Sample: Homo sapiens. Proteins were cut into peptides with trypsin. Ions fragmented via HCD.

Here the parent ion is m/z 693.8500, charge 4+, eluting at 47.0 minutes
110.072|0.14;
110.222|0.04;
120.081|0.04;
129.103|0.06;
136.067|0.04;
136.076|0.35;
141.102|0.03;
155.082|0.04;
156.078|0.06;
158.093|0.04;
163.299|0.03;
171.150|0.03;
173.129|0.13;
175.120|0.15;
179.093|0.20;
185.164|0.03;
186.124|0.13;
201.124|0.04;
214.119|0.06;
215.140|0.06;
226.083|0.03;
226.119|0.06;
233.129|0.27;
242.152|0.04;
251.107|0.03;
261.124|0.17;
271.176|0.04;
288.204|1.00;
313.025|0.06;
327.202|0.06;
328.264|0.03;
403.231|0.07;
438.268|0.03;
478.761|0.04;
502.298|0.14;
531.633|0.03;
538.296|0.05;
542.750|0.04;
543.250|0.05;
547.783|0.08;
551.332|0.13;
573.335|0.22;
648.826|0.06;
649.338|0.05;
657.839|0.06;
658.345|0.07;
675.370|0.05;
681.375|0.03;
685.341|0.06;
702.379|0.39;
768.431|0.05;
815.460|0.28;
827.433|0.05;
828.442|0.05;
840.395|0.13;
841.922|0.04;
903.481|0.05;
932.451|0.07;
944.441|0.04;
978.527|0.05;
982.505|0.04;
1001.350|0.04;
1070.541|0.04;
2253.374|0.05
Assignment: (ac)-HLFVHIGQSSPSYSDPYLEAVDIR (prob. 90%)
PTMs: acetylation on the N-terminus
Formula: C126H186N32O39
Calculated mass: 2771.3555 Da
Matched intensity: 60%
Bonds covered: 9 of 23
Precursor neutral mass: 2771.371 Da
Residues the ladder does not order: H1-D15
Marked peaks:
Imm-H	110.072
Imm-F	120.081
Imm-Y	136.076
y1-NH3	158.093
y1	175.120
internal PY-CO	233.129
internal PY	261.124
y2-NH3	271.176
y2	288.204
y3	403.231
b8-H2O 2+	478.761
y4	502.298
y9 2+	538.296
y5	573.335
b12-H2O 2+	657.839
b5-H2O	658.345
y6	702.379
y7	815.460
b15-H2O 2+	840.395
y8	978.527